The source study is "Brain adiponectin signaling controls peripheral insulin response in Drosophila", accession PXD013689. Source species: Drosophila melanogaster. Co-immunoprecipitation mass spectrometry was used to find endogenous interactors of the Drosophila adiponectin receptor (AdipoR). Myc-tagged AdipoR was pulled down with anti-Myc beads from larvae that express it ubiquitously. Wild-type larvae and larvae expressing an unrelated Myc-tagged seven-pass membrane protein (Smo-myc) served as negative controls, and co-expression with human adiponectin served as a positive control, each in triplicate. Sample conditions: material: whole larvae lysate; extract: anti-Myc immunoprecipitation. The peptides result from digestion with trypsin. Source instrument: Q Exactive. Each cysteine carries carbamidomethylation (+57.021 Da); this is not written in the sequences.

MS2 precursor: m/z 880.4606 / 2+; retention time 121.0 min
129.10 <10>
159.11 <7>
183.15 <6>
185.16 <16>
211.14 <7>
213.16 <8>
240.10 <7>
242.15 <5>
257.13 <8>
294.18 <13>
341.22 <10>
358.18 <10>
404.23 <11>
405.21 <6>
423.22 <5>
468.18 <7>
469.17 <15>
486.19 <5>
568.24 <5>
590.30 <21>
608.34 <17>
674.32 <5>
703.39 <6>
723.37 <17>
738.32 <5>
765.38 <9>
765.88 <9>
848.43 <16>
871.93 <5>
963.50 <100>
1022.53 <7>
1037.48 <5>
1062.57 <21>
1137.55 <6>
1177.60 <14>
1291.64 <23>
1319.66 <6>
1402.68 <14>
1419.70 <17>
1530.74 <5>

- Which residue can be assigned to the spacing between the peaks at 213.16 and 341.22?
  Subtraction gives 128.06, which matches the residue mass of glutamine (Q) (128.06).

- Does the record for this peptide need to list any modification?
  Modifications to report: none.

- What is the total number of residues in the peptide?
  15 amino acid residues.

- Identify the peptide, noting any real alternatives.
  VIQQNDVPYIWTAGR - 0.99

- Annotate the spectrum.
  [(404.23, "y4"), (590.30, "y5"), (703.39, "y6"), (963.50, "y8"), (1062.57, "y9"), (1177.60, "y10"), (1291.64, "y11"), (1419.70, "y12"), (213.16, "b2"), (341.22, "b3"), (1402.68, "y12-17"), (1530.74, "y13-17"), (765.38, "y13-18^2+"), (185.16, "a2"), (242.15, "internal-IQ"), (257.13, "internal-QQ"), (486.19, "internal-QQND"), (765.88, "y13-18^2+ M+1")]

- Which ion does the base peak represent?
  That's y8 at m/z 963.50, in other words the last 8 residues (PYIWTAGR), charge 1+.

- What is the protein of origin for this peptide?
  HL04814p (slf, Q8SZK9), residues 101 to 115.

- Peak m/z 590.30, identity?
  m/z 590.30 is labelled y5, which refers to the last 5 residues (WTAGR), charge 1+.

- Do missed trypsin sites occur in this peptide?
  None.